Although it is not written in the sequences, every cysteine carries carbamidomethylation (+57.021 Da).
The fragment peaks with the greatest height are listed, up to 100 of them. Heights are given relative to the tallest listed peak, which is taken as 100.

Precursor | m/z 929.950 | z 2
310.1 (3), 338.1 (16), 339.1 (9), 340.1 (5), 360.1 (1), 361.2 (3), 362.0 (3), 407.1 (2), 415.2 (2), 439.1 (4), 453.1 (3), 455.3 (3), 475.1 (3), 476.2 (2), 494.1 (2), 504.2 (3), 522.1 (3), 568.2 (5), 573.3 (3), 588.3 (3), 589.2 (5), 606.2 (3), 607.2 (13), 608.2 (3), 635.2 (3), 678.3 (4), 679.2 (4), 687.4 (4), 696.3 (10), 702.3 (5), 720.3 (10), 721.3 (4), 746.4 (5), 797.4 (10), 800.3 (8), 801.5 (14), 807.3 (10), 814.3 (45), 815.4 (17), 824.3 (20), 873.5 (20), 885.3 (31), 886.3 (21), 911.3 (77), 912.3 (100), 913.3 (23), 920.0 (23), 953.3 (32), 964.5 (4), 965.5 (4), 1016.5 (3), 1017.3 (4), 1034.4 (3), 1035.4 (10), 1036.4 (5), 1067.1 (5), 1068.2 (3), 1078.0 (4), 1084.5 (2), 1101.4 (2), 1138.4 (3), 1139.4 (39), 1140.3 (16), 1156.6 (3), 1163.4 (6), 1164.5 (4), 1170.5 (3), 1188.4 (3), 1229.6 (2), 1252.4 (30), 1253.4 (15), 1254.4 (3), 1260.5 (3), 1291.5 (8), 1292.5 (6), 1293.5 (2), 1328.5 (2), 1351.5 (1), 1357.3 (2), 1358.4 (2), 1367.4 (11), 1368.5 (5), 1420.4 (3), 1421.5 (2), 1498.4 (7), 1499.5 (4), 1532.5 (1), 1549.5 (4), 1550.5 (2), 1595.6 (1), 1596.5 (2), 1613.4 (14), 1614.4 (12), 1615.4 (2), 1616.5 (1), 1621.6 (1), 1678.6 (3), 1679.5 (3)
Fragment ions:
y2	310.1
y3	439.1
y4	568.2
y5	696.3
y6	824.3
y7	953.3
y8	1139.4
y9	1252.4
y10	1367.4
y12	1613.4
y13++	873.5
b3	361.2
b5	607.2
b6	720.3
b8	1035.4
b9	1163.4
b10	1291.5
b12	1549.5
b13	1678.6
y5-H2O	678.3
y12-H2O	1595.6
y12-NH3	1596.5
b4-NH3	475.1
b5-H2O	589.2
b6-H2O	702.3
b8-H2O	1017.3
y12++ or y6-NH3	807.3
b5 13C	608.2
b6 13C	721.3
b8 13C	1036.4
y8 13C	1140.3
b9 13C	1164.5
y9 13C	1253.4
b10 13C	1292.5
y10 13C	1368.5
b12 13C	1550.5
y12 13C	1614.4
Best match: IK(+4.03)DMDLWEQQEEER(+6.02) [99%]
Mods: a SILAC label on K2 and a heavy SILAC label on R14; Molecular formula: C72[13C]6H117[2H]4N21O29S; Calculated mass: 1857.8812 Da; Explained intensity: 40%; Bond coverage: 13 of 13; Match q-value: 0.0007; Observed mass: 1857.885 Da

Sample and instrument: The material is from Homo sapiens. The sample: strain: 293T; material: cell lysate; extract: streptavidin affinity purification. The protease used was trypsin. What were the spectra measured on? LTQ Orbitrap Velos. The fragment scans are low resolution (about ±0.5 m/z).